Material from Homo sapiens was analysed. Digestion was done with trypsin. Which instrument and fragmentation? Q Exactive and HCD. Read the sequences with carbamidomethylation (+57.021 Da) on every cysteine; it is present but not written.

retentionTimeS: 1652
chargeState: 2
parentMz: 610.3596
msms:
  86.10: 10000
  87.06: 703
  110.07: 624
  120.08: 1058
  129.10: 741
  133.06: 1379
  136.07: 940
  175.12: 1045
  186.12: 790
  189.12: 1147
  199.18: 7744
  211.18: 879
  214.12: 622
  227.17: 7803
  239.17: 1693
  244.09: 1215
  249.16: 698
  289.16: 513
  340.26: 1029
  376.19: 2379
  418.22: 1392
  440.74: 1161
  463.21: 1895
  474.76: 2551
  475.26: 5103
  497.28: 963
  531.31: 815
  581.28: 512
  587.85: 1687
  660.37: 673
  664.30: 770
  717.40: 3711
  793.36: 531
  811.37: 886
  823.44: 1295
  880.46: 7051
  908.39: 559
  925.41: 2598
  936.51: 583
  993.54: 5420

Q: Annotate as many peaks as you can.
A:
mz,ion
86.10,imm(L/I)
87.06,imm(N)
136.07,imm(Y)
175.12,y1
199.18,a2
227.17,b2
289.16,y2
340.26,b3
376.19,y3
440.74,y6²⁺
475.26,y4
497.28,y7²⁺
717.40,y5
880.46,y6
993.54,y7

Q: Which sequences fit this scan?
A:
- LLIYK[Glutaryl]VSNR - 0.90

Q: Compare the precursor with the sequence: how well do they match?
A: That is an error of +6.1 ppm, since the calculated m/z is 610.3559.

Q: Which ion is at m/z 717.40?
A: The ion y5 gives the peak at m/z 717.40; it corresponds to the last 5 residues (KVSNR), charge 1+.